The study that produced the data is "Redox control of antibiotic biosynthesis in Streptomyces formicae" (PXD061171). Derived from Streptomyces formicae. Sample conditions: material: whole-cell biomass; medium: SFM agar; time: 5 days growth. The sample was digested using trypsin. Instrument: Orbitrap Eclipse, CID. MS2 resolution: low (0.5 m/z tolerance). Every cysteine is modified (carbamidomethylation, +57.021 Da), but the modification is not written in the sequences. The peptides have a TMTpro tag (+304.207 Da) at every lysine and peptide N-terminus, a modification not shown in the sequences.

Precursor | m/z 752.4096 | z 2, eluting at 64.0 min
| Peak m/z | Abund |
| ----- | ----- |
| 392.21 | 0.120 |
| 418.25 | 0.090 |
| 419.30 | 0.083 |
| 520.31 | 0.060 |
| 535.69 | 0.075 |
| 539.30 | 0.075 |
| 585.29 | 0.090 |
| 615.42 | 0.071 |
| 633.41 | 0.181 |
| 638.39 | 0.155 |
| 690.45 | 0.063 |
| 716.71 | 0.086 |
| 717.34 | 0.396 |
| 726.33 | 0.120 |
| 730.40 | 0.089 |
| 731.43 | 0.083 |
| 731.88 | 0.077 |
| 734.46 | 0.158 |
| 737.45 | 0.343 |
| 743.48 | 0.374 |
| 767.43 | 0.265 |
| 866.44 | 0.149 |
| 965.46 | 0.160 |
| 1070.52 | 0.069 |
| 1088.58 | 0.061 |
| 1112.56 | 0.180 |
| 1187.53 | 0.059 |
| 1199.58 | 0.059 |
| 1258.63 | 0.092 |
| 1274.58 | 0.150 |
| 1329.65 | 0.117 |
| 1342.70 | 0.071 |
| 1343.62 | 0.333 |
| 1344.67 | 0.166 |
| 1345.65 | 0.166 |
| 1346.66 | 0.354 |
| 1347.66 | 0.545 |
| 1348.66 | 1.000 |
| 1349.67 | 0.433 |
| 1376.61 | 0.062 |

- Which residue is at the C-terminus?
  R = arginine.

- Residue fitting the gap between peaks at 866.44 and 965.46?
  The difference is 99.02, which corresponds to valine (V), residue mass 99.07.

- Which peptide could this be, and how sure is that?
  SFVEYGTVAAR (0.99)

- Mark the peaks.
    392.21 b_1
  539.30 b_2
  638.39 b_3
  737.45 y_7
  743.48 p-H2O^2
  767.43 b_4
  866.44 y_8
  965.46 y_9
  1070.52 b_7-H2O
  1088.58 b_7
  1112.56 y_10
  1187.53 b_8
  1258.63 b_9
  1329.65 b_10

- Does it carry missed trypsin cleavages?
  None were missed.

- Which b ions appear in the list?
  b1, b2, b3, b4, b7, b8, b9 and b10.

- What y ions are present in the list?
  y7, y8, y9 and y10.

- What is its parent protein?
  Putative nonspecific lipid-transfer protein (KY5_1127, A0A291Q3T1), residues 21 to 31 (not unique: other genes encoding it, 1).